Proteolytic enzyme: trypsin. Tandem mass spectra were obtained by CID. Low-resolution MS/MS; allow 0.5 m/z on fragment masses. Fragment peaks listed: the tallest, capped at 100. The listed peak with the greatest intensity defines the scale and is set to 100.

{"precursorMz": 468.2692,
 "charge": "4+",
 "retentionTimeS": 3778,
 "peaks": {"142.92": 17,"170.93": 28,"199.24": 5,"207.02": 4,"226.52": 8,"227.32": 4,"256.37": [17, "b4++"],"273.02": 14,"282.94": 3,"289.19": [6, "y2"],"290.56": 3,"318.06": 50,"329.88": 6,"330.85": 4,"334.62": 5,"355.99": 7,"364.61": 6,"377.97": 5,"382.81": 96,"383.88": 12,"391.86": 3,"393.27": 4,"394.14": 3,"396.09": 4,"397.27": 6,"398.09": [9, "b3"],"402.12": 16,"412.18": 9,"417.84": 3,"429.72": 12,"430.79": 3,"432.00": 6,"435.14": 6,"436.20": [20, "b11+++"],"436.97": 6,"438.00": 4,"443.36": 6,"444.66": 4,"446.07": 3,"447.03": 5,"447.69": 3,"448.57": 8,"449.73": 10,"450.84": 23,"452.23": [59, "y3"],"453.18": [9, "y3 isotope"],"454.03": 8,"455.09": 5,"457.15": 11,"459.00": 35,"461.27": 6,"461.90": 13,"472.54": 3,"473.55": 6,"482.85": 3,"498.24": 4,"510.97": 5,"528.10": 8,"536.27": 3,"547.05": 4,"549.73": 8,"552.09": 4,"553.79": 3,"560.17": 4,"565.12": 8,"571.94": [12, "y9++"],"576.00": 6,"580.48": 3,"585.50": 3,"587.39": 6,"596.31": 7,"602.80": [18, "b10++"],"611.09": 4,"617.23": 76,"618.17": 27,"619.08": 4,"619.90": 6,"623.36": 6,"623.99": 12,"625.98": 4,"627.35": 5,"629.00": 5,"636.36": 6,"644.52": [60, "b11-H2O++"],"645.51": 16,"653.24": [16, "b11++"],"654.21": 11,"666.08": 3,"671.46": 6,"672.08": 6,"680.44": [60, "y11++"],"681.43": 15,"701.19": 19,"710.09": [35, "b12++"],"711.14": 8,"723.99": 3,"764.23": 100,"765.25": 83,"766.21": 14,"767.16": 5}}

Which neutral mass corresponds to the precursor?
1869.048 Da; that is (m/z − 1.00728) times 4.

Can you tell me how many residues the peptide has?
Number of residues: 15.

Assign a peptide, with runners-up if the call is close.
1. RQLLNCLHIITLYNR, fairly high, 95%

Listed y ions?
y2, y3, y9 and y11.

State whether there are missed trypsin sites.
The number of missed sites is 1: after R1.

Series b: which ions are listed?
b3, b4, b10, b11 and b12.

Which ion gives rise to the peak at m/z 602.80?
Identity of m/z 602.80: b10++ - the first 10 residues (RQLLNCLHII), charge 2+.